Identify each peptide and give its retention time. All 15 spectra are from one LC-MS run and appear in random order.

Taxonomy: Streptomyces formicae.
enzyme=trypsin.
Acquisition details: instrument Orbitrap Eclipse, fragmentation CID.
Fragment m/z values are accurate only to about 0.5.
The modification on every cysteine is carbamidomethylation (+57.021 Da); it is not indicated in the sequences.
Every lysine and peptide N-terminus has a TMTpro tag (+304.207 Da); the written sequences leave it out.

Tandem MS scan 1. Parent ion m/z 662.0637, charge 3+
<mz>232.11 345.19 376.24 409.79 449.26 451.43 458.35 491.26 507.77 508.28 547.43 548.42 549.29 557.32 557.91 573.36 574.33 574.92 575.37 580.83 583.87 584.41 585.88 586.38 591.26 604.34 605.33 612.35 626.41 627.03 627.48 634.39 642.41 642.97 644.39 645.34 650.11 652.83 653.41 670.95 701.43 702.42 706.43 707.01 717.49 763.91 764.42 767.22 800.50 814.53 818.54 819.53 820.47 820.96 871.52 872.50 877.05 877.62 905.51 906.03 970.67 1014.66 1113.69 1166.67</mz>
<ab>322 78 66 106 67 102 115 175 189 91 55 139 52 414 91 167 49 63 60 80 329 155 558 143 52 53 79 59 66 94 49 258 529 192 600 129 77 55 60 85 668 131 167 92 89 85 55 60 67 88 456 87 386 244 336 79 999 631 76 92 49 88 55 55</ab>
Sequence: VAELTPVVGLGADLLGR (confident)
Fragment assignments: 232.11 = y2, 345.19 = y3, 376.24 = a1, 409.79 = b5 2+, 458.35 = y4, 548.42 = b8-H2O 2+, 557.32 = b8 2+, 573.36 = y5, 574.33 = y5 isotope, 574.92 = y12-H2O 2+, 583.87 = y12 2+, 585.88 = b9 2+, 604.34 = b3, 626.41 = y6-H2O, 634.39 = y13 2+, 642.41 = b10 2+, 644.39 = y6, 645.34 = y6 isotope, 670.95 = b11 2+, 701.43 = y7, 702.42 = y7 isotope, 706.43 = b12 2+, 717.49 = b4, 763.91 = b13 2+, 800.50 = b5-H2O, 814.53 = y8, 818.54 = b5, 819.53 = b5 isotope, 820.47 = b14 2+, 871.52 = y9, 872.50 = y9 isotope, 877.05 = b15 2+, 906.03 = b16 2+, 970.67 = y10, 1014.66 = b7, 1113.69 = b8, 1166.67 = y12
Retention time: 102.2 min

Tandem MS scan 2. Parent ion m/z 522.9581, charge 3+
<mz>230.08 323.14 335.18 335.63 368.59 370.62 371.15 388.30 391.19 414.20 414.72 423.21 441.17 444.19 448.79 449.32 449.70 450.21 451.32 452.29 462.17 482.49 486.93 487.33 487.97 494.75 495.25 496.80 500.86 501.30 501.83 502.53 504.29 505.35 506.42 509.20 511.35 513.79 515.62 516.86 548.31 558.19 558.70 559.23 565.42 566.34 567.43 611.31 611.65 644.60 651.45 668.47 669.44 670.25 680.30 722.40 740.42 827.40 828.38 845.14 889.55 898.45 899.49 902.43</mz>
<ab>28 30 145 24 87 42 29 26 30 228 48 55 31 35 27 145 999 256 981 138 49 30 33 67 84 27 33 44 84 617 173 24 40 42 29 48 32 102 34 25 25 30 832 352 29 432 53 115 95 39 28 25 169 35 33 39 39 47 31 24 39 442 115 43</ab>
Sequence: NTCFAFAK (confident)
Fragment assignments: 335.18 = y3 2+, 414.20 = b4 2+, 449.70 = b5 2+, 451.32 = y1, 452.29 = y1 isotope, 558.70 = b7 2+, 669.44 = y3, 670.25 = y3 isotope, 680.30 = b3, 740.42 = y4, 827.40 = b4, 828.38 = b4 isotope, 898.45 = b5, 899.49 = b5 isotope
Retention time: 69.1 min

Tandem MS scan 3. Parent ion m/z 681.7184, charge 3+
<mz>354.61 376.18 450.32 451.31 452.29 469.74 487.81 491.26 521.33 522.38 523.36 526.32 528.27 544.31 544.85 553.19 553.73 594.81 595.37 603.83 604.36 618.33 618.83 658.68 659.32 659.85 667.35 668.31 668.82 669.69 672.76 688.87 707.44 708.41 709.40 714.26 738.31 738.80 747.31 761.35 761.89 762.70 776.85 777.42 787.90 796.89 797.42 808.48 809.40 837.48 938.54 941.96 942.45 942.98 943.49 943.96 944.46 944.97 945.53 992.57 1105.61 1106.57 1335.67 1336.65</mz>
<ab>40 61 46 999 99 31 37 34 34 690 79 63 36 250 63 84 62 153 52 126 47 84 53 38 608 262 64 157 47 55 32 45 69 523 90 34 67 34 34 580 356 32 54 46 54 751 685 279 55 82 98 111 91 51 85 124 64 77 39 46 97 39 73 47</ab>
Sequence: APSFTPSITEWAK (confident)
Fragment assignments: 376.18 = b1, 451.31 = y1, 452.29 = y1 isotope, 469.74 = y5 2+, 487.81 = b7-H2O 2+, 522.38 = y2, 523.36 = y2 isotope, 526.32 = y6 2+, 544.31 = b8-H2O 2+, 553.19 = b8 2+, 594.81 = b9-H2O 2+, 603.83 = b9 2+, 618.33 = y8 2+, 659.32 = b10-H2O 2+, 668.31 = b10 2+, 707.44 = b4, 708.41 = y3, 709.40 = y3 isotope, 761.35 = b11 2+, 787.90 = b12-H2O 2+, 796.89 = b12 2+, 808.48 = b5, 809.40 = b5 isotope, 837.48 = y4, 938.54 = y5, 992.57 = b7, 1105.61 = b8, 1106.57 = b8 isotope, 1335.67 = b10
Retention time: 85.8 min

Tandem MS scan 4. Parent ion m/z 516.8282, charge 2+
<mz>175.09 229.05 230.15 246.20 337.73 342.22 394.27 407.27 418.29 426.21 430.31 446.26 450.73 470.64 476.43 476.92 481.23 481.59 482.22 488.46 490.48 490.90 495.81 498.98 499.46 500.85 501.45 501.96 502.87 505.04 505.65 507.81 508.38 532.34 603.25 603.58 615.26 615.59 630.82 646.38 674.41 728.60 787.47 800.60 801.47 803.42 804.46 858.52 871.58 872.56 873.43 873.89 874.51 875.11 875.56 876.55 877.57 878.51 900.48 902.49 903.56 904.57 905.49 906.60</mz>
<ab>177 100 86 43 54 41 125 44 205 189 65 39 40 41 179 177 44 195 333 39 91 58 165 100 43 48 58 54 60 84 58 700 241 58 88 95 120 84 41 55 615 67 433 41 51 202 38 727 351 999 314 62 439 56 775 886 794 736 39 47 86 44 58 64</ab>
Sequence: LNAALAR (confident)
Fragment assignments: 175.09 = y1, 229.05 = y2-NH3, 246.20 = y2, 342.22 = y3-NH3, 418.29 = b1, 430.31 = y4, 507.81 = parent-H2O 2+, 532.34 = b2, 603.25 = b3, 615.26 = y6, 646.38 = a4, 674.41 = b4, 787.47 = b5, 858.52 = b6
Retention time: 57.8 min

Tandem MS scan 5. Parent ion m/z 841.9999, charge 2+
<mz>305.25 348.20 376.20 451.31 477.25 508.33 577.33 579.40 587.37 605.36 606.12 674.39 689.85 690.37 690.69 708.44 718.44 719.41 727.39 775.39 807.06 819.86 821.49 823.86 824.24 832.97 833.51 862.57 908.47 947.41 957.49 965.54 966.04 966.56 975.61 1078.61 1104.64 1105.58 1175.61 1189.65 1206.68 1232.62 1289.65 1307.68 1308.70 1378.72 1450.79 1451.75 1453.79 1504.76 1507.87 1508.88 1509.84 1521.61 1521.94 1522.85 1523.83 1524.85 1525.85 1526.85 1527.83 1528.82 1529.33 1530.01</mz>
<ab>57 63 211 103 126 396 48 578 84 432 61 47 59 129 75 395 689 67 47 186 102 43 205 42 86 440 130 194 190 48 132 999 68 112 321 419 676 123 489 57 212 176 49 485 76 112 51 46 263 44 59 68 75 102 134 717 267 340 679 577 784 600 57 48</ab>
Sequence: ATQIGSLEAGK (confident)
Fragment assignments: 348.20 = a1, 376.20 = b1, 451.31 = y1, 477.25 = b2, 508.33 = y2, 577.33 = a3, 579.40 = y3, 587.37 = b3-H2O, 605.36 = b3, 690.37 = y4-H2O or a4, 708.44 = y4, 718.44 = b4, 719.41 = b4 isotope, 775.39 = b5, 821.49 = y5, 832.97 = parent-H2O 2+, 862.57 = b6, 908.47 = y6, 957.49 = b7-H2O, 965.54 = y7, 975.61 = b7, 1078.61 = y8, 1104.64 = b8, 1105.58 = b8 isotope, 1175.61 = b9, 1189.65 = y9-NH3, 1206.68 = y9, 1232.62 = b10, 1289.65 = y10-H2O, 1307.68 = y10, 1308.70 = y10 isotope
Retention time: 61.3 min

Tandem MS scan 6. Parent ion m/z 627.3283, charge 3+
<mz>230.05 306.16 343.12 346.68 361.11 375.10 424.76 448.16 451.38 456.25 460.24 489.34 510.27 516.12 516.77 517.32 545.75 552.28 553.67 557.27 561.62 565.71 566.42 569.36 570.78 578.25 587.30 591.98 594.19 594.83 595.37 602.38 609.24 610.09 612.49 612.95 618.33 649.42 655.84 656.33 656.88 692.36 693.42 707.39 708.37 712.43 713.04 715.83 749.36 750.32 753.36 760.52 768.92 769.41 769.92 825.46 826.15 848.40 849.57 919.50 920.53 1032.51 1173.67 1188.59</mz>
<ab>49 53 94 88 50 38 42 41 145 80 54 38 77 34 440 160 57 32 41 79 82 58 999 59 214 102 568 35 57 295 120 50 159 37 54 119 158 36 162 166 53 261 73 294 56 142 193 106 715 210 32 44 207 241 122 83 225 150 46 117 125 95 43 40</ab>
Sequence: CELPDLVGPFSWR (confident)
Fragment assignments: 343.12 = y2-H2O, 346.68 = y5 2+, 361.11 = y2, 375.10 = y6 2+, 424.76 = y7 2+, 448.16 = y3, 516.77 = b6 2+, 557.27 = b7-H2O 2+, 566.42 = b7 2+, 578.25 = y4-NH3 or y10-H2O 2+, 587.30 = y10 2+, 594.19 = b2, 594.83 = b8 2+, 595.37 = y4, 692.36 = y5, 693.42 = y5 isotope, 707.39 = b3, 749.36 = y6, 750.32 = y6 isotope, 760.52 = b11 2+, 848.40 = y7, 849.57 = y7 isotope, 919.50 = b5, 1032.51 = b6, 1173.67 = y10, 1188.59 = b8
Retention time: 97.2 min

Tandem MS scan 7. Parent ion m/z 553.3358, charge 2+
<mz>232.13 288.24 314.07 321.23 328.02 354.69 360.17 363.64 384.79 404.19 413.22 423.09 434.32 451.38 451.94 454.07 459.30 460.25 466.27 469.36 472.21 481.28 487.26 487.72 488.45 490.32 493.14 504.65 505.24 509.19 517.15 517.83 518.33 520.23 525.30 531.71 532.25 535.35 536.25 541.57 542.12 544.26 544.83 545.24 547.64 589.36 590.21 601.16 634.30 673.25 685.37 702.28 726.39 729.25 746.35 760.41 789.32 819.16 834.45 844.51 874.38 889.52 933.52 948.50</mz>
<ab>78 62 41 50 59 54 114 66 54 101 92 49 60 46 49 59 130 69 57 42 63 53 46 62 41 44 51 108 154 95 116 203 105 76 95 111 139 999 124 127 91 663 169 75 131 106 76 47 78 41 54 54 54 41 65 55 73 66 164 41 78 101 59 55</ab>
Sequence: VIAGTAGGR (confident)
Fragment assignments: 232.13 = y2, 360.17 = y4, 404.19 = b1, 517.15 = b2, 544.26 = parent-H2O 2+, 589.36 = y7, 685.37 = y8-NH3, 702.28 = y8, 746.35 = b5, 874.38 = b7
Retention time: 53.1 min

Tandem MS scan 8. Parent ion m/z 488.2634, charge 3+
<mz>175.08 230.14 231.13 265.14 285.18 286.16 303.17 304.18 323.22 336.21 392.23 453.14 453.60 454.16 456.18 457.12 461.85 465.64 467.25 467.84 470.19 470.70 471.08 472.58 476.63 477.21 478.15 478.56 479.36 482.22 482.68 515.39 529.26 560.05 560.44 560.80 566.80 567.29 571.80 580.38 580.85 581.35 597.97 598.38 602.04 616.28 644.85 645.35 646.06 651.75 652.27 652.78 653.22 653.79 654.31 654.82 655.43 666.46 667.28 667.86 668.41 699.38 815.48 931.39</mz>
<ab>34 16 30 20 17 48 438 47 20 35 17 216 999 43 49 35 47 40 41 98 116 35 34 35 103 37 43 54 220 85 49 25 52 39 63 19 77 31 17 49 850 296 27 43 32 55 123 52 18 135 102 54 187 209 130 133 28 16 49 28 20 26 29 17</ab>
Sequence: RAPSMSPEQR (confident)
Fragment assignments: 175.08 = y1, 286.16 = y2-NH3, 303.17 = y2, 467.84 = b6 2+, 482.22 = parent-H2O 3+, 515.39 = b2-NH3, 529.26 = y4, 580.85 = b8 2+, 616.28 = y5, 644.85 = b9 2+, 699.38 = b4-NH3, 931.39 = y8
Retention time: 36.8 min

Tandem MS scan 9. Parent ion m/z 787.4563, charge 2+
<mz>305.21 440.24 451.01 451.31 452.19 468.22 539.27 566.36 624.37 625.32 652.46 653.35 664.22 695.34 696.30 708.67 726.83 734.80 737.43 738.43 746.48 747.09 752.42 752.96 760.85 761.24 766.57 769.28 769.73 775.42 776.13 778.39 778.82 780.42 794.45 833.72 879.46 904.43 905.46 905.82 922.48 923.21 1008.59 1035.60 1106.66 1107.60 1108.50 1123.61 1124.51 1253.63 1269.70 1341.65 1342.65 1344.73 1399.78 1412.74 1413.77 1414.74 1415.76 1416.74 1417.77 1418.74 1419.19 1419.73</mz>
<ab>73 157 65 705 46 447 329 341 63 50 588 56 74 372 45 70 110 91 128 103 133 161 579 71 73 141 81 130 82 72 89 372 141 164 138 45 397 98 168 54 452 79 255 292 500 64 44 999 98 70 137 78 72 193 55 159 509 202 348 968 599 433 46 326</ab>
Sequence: YAIQVEDK (confident)
Fragment assignments: 440.24 = a1, 451.31 = y1, 452.19 = y1 isotope, 468.22 = b1, 539.27 = b2, 566.36 = y2, 624.37 = a3, 652.46 = b3, 653.35 = b3 isotope, 695.34 = y3, 696.30 = y3 isotope, 778.39 = parent-H2O 2+, 780.42 = b4, 794.45 = y4, 879.46 = b5, 904.43 = y5-H2O, 905.46 = y5-NH3, 922.48 = y5, 1008.59 = b6, 1035.60 = y6, 1106.66 = y7, 1107.60 = y7 isotope, 1123.61 = b7, 1124.51 = b7 isotope
Retention time: 63.7 min

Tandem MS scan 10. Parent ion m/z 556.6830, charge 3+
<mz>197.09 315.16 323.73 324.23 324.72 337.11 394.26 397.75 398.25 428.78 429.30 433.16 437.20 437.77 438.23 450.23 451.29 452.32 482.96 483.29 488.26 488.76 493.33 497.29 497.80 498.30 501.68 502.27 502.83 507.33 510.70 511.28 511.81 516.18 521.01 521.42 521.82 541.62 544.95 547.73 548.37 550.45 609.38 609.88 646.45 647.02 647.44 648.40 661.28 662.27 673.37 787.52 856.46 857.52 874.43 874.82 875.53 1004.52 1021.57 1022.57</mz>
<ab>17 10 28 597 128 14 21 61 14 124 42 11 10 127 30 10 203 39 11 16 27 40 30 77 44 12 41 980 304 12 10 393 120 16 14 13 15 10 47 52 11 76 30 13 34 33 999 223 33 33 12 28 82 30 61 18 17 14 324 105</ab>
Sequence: VVGLNSFPVK (confident)
Fragment assignments: 324.23 = y3 2+, 394.26 = b5 2+, 397.75 = y4 2+, 428.78 = b6-H2O 2+, 437.77 = b6 2+, 451.29 = y1, 452.32 = y1 isotope, 502.27 = b7-H2O 2+, 511.28 = b7 2+, 550.45 = y2, 609.38 = b9 2+, 647.44 = y3, 648.40 = y3 isotope, 787.52 = b5, 856.46 = b6-H2O, 874.43 = b6, 1021.57 = b7, 1022.57 = b7 isotope
Retention time: 80.9 min

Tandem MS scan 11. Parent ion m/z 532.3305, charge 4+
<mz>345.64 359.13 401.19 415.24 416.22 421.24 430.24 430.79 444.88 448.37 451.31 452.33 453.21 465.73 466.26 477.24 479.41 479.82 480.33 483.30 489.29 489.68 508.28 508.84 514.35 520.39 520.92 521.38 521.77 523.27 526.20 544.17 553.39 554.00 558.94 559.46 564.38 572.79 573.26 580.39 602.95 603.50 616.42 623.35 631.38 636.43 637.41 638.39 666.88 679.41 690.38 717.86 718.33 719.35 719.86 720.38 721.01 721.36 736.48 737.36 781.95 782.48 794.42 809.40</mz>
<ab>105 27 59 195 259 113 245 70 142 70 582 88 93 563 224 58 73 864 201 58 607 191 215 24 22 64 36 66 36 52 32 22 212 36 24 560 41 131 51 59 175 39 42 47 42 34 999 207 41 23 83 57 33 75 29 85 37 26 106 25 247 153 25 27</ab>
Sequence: GTKPIVGADDLK (confident)
Fragment assignments: 451.31 = y1, 452.33 = y1 isotope, 553.39 = b5 2+, 564.38 = y2, 602.95 = b6 2+, 679.41 = y3, 781.95 = b10 2+, 794.42 = y4
Retention time: 64.1 min

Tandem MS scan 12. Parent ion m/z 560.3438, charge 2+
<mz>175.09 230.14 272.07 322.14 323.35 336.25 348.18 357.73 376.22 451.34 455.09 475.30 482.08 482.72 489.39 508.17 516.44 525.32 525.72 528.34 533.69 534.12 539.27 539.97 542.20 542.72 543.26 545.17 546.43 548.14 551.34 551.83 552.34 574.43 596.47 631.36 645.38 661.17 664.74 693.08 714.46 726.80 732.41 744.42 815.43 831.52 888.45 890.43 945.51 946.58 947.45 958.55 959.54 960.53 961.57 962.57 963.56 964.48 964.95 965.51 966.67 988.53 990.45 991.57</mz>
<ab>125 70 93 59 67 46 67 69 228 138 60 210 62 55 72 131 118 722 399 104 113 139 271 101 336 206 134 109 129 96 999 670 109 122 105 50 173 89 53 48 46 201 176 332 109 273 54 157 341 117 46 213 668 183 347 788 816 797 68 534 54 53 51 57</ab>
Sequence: AVVSAVNR (confident)
Fragment assignments: 175.09 = y1, 230.14 = y4 2+, 272.07 = y2-NH3, 323.35 = y6 2+, 348.18 = a1, 376.22 = b1, 475.30 = b2, 546.43 = a3, 551.34 = parent-H2O 2+, 574.43 = b3, 645.38 = y6, 714.46 = b5-H2O, 732.41 = b5, 744.42 = y7, 831.52 = b6, 945.51 = b7, 946.58 = b7 isotope
Retention time: 46.8 min

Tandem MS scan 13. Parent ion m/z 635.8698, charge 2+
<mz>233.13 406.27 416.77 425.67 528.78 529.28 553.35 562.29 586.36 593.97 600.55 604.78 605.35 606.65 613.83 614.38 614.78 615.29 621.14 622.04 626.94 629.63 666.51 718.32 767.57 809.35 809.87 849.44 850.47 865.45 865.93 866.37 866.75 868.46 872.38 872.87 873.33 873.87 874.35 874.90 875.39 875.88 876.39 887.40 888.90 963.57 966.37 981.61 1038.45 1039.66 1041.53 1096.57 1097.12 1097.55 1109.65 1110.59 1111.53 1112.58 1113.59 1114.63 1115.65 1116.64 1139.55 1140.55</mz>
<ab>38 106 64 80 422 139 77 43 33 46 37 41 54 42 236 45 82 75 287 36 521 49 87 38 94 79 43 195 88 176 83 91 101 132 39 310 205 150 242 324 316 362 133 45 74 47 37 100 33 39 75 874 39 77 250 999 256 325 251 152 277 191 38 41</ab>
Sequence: TFLTTLDR (confident)
Fragment assignments: 406.27 = b1, 553.35 = b2, 605.35 = y5, 626.94 = parent-H2O 2+, 666.51 = b3, 718.32 = y6, 767.57 = b4, 865.45 = y7, 868.46 = b5, 963.57 = b6-H2O, 981.61 = b6, 1096.57 = b7
Retention time: 75.6 min

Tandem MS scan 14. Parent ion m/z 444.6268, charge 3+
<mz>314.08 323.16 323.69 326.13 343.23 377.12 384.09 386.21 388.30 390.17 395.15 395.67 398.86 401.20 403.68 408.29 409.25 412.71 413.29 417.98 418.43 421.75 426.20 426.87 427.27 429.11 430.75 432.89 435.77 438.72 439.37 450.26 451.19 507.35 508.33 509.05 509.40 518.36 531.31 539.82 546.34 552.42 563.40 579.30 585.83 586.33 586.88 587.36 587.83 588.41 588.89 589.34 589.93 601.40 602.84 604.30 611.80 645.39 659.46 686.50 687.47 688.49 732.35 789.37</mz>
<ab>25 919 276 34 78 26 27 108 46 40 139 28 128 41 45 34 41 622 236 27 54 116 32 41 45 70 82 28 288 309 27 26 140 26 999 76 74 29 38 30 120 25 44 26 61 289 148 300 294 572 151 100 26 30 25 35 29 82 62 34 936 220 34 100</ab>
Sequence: ILGVHGK (confident)
Fragment assignments: 323.16 = y3 2+, 401.20 = y5 2+, 412.71 = b5 2+, 438.72 = parent-H2O 3+, 451.19 = y1, 508.33 = y2, 531.31 = b2, 588.41 = b3, 645.39 = y3, 687.47 = b4, 688.49 = b4 isotope
Retention time: 56.5 min

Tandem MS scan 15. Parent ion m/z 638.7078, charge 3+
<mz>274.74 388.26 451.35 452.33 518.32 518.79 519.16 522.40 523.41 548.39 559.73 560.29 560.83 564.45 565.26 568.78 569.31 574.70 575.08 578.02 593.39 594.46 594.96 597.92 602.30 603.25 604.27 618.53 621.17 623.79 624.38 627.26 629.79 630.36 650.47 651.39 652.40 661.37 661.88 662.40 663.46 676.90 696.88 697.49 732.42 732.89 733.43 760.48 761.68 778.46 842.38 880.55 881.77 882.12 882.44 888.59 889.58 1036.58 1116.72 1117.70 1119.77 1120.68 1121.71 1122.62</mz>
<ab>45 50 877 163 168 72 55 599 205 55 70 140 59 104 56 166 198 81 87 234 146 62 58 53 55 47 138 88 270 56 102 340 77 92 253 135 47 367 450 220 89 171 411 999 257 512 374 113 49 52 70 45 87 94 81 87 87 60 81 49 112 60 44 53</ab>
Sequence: AWVVQFTQGAAK (confident)
Fragment assignments: 451.35 = y1, 452.33 = y1 isotope, 518.32 = b6 2+, 522.40 = y2, 523.41 = y2 isotope, 568.78 = b7 2+ or y8-H2O 2+, 578.02 = y8 2+, 593.39 = y3, 594.46 = y3 isotope, 618.53 = y9-H2O 2+, 627.26 = y9 2+, 650.47 = y4, 651.39 = y4 isotope, 661.37 = b9 2+ or b3, 676.90 = y10 2+, 696.88 = b10 2+, 732.89 = b11 2+, 760.48 = b4, 778.46 = y5, 888.59 = b5
Retention time: 86.1 min